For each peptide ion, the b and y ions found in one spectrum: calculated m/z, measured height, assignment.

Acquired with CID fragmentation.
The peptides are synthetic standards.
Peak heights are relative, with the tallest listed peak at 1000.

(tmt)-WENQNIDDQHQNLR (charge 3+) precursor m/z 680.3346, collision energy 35
> Masse 265.656 Int. 20 [y4²⁺]
> Masse 288.203 Int. 90 [y2]
> Masse 334.185 Int. 320 [y5²⁺]
> Masse 398.215 Int. 80 [y6²⁺]
> Masse 402.246 Int. 400 [y3]
> Masse 416.250 Int. 300 [b1]
> Masse 455.728 Int. 430 [y7²⁺]
> Masse 513.242 Int. 610 [y8²⁺]
> Masse 530.305 Int. 890 [y4]
> Masse 545.292 Int. 410 [b2]
> Masse 569.784 Int. 220 [y9²⁺]
> Masse 626.805 Int. 90 [y10²⁺]
> Masse 659.335 Int. 390 [b3]
> Masse 667.363 Int. 440 [y5]
> Masse 747.856 Int. 140 [y12²⁺]
> Masse 755.350 Int. 220 [b10²⁺]
> Masse 787.394 Int. 520 [b4]
> Masse 795.422 Int. 250 [y6]
> Masse 812.377 Int. 40 [y13²⁺]
> Masse 819.379 Int. 460 [b11²⁺]
> Masse 876.400 Int. 370 [b12²⁺]
> Masse 901.437 Int. 790 [b5]
> Masse 910.449 Int. 360 [y7]
> Masse 932.942 Int. 450 [b13²⁺]
> Masse 1014.521 Int. 300 [b6]
> Masse 1025.476 Int. 1000 [y8]
> Masse 1129.548 Int. 350 [b7]
> Masse 1138.560 Int. 120 [y9]
> Masse 1244.574 Int. 380 [b8]
> Masse 1252.603 Int. 50 [y10]
> Masse 1372.633 Int. 210 [b9]

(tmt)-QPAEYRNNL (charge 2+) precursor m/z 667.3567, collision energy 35
> Masse 358.229 Int. 650 [b1]
> Masse 360.188 Int. 10 [y3]
> Masse 455.282 Int. 20 [b2]
> Masse 487.766 Int. 140 [b6²⁺]
> Masse 488.746 Int. 30 [y8²⁺]
> Masse 516.289 Int. 20 [y4]
> Masse 526.319 Int. 70 [b3]
> Masse 544.788 Int. 60 [b7²⁺]
> Masse 601.809 Int. 350 [b8²⁺]
> Masse 655.361 Int. 570 [b4]
> Masse 679.352 Int. 630 [y5]
> Masse 808.395 Int. 20 [y6]
> Masse 818.425 Int. 80 [b5]
> Masse 879.432 Int. 20 [y7]
> Masse 974.526 Int. 10 [b6]
> Masse 976.485 Int. 1000 [y8]
> Masse 1088.569 Int. 20 [b7]

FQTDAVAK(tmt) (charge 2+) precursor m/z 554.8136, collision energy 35
> Masse 276.134 Int. 200 [b2]
> Masse 376.276 Int. 360 [y1]
> Masse 377.182 Int. 120 [b3]
> Masse 417.250 Int. 30 [y6²⁺]
> Masse 447.313 Int. 1000 [y2]
> Masse 481.279 Int. 20 [y7²⁺]
> Masse 492.209 Int. 80 [b4]
> Masse 563.246 Int. 50 [b5]
> Masse 617.418 Int. 120 [y4]
> Masse 662.314 Int. 410 [b6]
> Masse 732.445 Int. 120 [y5]
> Masse 733.352 Int. 180 [b7]
> Masse 833.493 Int. 420 [y6]

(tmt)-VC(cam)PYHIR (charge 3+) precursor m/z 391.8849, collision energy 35
> Masse 175.119 Int. 110 [y1]
> Masse 213.135 Int. 170 [y3²⁺]
> Masse 288.203 Int. 320 [y2]
> Masse 294.666 Int. 20 [y4²⁺]
> Masse 329.239 Int. 140 [b1]
> Masse 343.193 Int. 190 [y5²⁺]
> Masse 423.208 Int. 50 [y6²⁺]
> Masse 425.262 Int. 1000 [y3]
> Masse 443.726 Int. 110 [b5²⁺]
> Masse 489.269 Int. 860 [b2]
> Masse 500.268 Int. 30 [b6²⁺]
> Masse 586.322 Int. 40 [b3]
> Masse 588.325 Int. 120 [y4]
> Masse 685.378 Int. 100 [y5]
> Masse 749.385 Int. 150 [b4]

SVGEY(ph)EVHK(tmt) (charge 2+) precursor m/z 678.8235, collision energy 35
> Masse 373.172 Int. 100 [b4]
> Masse 376.276 Int. 650 [y1]
> Masse 491.189 Int. 30 [b8²⁺]
> Masse 492.741 Int. 460 [y5²⁺]
> Masse 513.335 Int. 960 [y2]
> Masse 557.263 Int. 100 [y6²⁺]
> Masse 585.773 Int. 1000 [y7²⁺]
> Masse 612.403 Int. 250 [y3]
> Masse 616.201 Int. 120 [b5]
> Masse 635.308 Int. 100 [y8²⁺]
> Masse 741.446 Int. 180 [y4]
> Masse 745.244 Int. 70 [b6]
> Masse 844.312 Int. 110 [b7]
> Masse 981.371 Int. 370 [b8]
> Masse 984.475 Int. 80 [y5]
> Masse 1170.539 Int. 50 [y7]

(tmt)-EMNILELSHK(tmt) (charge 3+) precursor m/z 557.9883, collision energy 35
> Masse 257.171 Int. 344 [y2²⁺]
> Masse 300.687 Int. 250 [y3²⁺]
> Masse 357.229 Int. 281 [y4²⁺]
> Masse 359.213 Int. 219 [b1]
> Masse 376.276 Int. 812 [y1]
> Masse 421.750 Int. 94 [y5²⁺]
> Masse 478.292 Int. 94 [y6²⁺]
> Masse 490.253 Int. 62 [b2]
> Masse 513.335 Int. 1000 [y2]
> Masse 600.367 Int. 750 [y3]
> Masse 604.296 Int. 281 [b3]
> Masse 648.845 Int. 94 [b9²⁺]
> Masse 713.451 Int. 219 [y4]
> Masse 717.380 Int. 844 [b4]
> Masse 830.464 Int. 250 [b5]
> Masse 842.493 Int. 156 [y5]
> Masse 959.507 Int. 656 [b6]
> Masse 1072.591 Int. 156 [b7]
> Masse 1159.623 Int. 156 [b8]

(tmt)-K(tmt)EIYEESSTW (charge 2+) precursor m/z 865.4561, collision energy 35
> Masse 306.145 Int. 67 [y2]
> Masse 561.334 Int. 613 [b5²⁺]
> Masse 587.428 Int. 173 [b1]
> Masse 625.855 Int. 867 [b6²⁺]
> Masse 669.371 Int. 813 [b7²⁺]
> Masse 712.887 Int. 1000 [b8²⁺]
> Masse 716.471 Int. 187 [b2]
> Masse 738.294 Int. 27 [y6]
> Masse 763.411 Int. 947 [b9²⁺]
> Masse 829.555 Int. 293 [b3]
> Masse 901.357 Int. 27 [y7]
> Masse 992.618 Int. 200 [b4]
> Masse 1014.441 Int. 13 [y8]
> Masse 1121.661 Int. 227 [b5]
> Masse 1250.703 Int. 200 [b6]
> Masse 1337.735 Int. 120 [b7]
> Masse 1424.767 Int. 93 [b8]
> Masse 1525.815 Int. 27 [b9]

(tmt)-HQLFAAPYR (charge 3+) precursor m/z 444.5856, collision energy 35
> Masse 175.119 Int. 20 [y1]
> Masse 184.118 Int. 20 [b1²⁺]
> Masse 218.121 Int. 70 [y3²⁺]
> Masse 248.147 Int. 440 [b2²⁺]
> Masse 253.640 Int. 20 [y4²⁺]
> Masse 304.690 Int. 570 [b3²⁺]
> Masse 338.182 Int. 20 [y2]
> Masse 362.692 Int. 150 [y6²⁺]
> Masse 367.229 Int. 220 [b1]
> Masse 378.224 Int. 1000 [b4²⁺]
> Masse 413.742 Int. 900 [b5²⁺]
> Masse 419.235 Int. 30 [y7²⁺]
> Masse 435.235 Int. 360 [y3]
> Masse 483.264 Int. 30 [y8²⁺]
> Masse 495.288 Int. 230 [b2]
> Masse 506.272 Int. 350 [y4]
> Masse 577.309 Int. 610 [y5]
> Masse 579.319 Int. 100 [b8²⁺]
> Masse 608.372 Int. 210 [b3]
> Masse 724.378 Int. 380 [y6]
> Masse 755.440 Int. 20 [b4]
> Masse 826.477 Int. 10 [b5]
> Masse 837.462 Int. 20 [y7]
> Masse 897.514 Int. 10 [b6]

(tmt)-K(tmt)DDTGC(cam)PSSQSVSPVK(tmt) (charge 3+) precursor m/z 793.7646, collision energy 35
> Masse 286.702 Int. 20 [y3²⁺]
> Masse 351.731 Int. 100 [b2²⁺]
> Masse 376.276 Int. 200 [y1]
> Masse 409.245 Int. 220 [b3²⁺]
> Masse 459.768 Int. 30 [b4²⁺]
> Masse 475.344 Int. 60 [y2]
> Masse 487.298 Int. 20 [y7²⁺]
> Masse 488.279 Int. 30 [b5²⁺]
> Masse 568.295 Int. 230 [b6²⁺]
> Masse 572.397 Int. 670 [y3]
> Masse 574.330 Int. 30 [y9²⁺]
> Masse 587.428 Int. 30 [b1]
> Masse 616.821 Int. 20 [b7²⁺]
> Masse 622.856 Int. 80 [y10²⁺]
> Masse 659.429 Int. 1000 [y4]
> Masse 660.337 Int. 500 [b8²⁺]
> Masse 702.455 Int. 80 [b2]
> Masse 703.853 Int. 120 [b9²⁺]
> Masse 758.497 Int. 350 [y5]
> Masse 767.882 Int. 420 [b10²⁺]
> Masse 781.906 Int. 20 [y13²⁺]
> Masse 811.398 Int. 420 [b11²⁺]
> Masse 817.482 Int. 130 [b3]
> Masse 839.419 Int. 10 [y14²⁺]
> Masse 845.529 Int. 300 [y6]
> Masse 860.932 Int. 530 [b12²⁺]
> Masse 896.933 Int. 110 [y15²⁺]
> Masse 904.448 Int. 620 [b13²⁺]
> Masse 918.530 Int. 20 [b4]
> Masse 952.975 Int. 10 [b14²⁺]
> Masse 973.588 Int. 60 [y7]
> Masse 975.551 Int. 50 [b5]
> Masse 1002.509 Int. 70 [b15²⁺]
> Masse 1060.620 Int. 60 [y8]
> Masse 1135.582 Int. 120 [b6]
> Masse 1147.652 Int. 20 [y9]
> Masse 1244.705 Int. 60 [y10]
> Masse 1319.667 Int. 20 [b8]
> Masse 1406.699 Int. 10 [b9]
> Masse 1562.805 Int. 40 [y13]
> Masse 1677.832 Int. 20 [y14]

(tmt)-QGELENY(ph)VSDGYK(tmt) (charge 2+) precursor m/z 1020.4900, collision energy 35
> Masse 358.229 Int. 70 [b1]
> Masse 376.276 Int. 130 [y1]
> Masse 415.250 Int. 50 [b2]
> Masse 539.339 Int. 40 [y2]
> Masse 544.293 Int. 200 [b3]
> Masse 596.361 Int. 1000 [y3]
> Masse 657.377 Int. 120 [b4]
> Masse 711.387 Int. 50 [y4]
> Masse 786.419 Int. 190 [b5]
> Masse 798.419 Int. 150 [y5]
> Masse 841.879 Int. 10 [y12²⁺]
> Masse 897.488 Int. 90 [y6]
> Masse 900.462 Int. 90 [b6]
> Masse 1140.518 Int. 50 [y7]
> Masse 1143.492 Int. 90 [b7]
> Masse 1242.561 Int. 120 [b8]
> Masse 1254.561 Int. 130 [y8]
> Masse 1329.593 Int. 20 [b9]
> Masse 1444.620 Int. 720 [b10]
> Masse 1496.687 Int. 110 [y10]
> Masse 1501.641 Int. 20 [b11]
> Masse 1625.730 Int. 10 [y11]
> Masse 1664.704 Int. 90 [b12]
> Masse 1682.751 Int. 80 [y12]

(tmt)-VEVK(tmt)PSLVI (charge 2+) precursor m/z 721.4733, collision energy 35
> Masse 329.239 Int. 50 [b1]
> Masse 458.281 Int. 300 [b2]
> Masse 506.334 Int. 20 [b5²⁺]
> Masse 528.339 Int. 30 [y5]
> Masse 549.850 Int. 140 [b6²⁺]
> Masse 557.350 Int. 50 [b3]
> Masse 606.392 Int. 610 [b7²⁺]
> Masse 655.926 Int. 1000 [b8²⁺]
> Masse 885.597 Int. 60 [y6]
> Masse 914.608 Int. 100 [b4]
> Masse 984.665 Int. 70 [y7]
> Masse 1113.708 Int. 100 [y8]

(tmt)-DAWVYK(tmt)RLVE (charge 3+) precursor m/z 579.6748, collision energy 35
> Masse 247.129 Int. 30 [y2]
> Masse 345.197 Int. 240 [b1]
> Masse 416.234 Int. 90 [b2]
> Masse 437.290 Int. 20 [y5²⁺]
> Masse 516.314 Int. 60 [y4]
> Masse 518.821 Int. 60 [y6²⁺]
> Masse 568.355 Int. 40 [y7²⁺]
> Masse 602.314 Int. 250 [b3]
> Masse 611.355 Int. 210 [b6²⁺]
> Masse 661.395 Int. 180 [y8²⁺]
> Masse 689.406 Int. 30 [b7²⁺]
> Masse 696.914 Int. 1000 [y9²⁺]
> Masse 701.382 Int. 180 [b4]
> Masse 745.948 Int. 70 [b8²⁺]
> Masse 795.482 Int. 20 [b9²⁺]
> Masse 864.445 Int. 30 [b5]
> Masse 873.572 Int. 20 [y5]
> Masse 1036.635 Int. 30 [y6]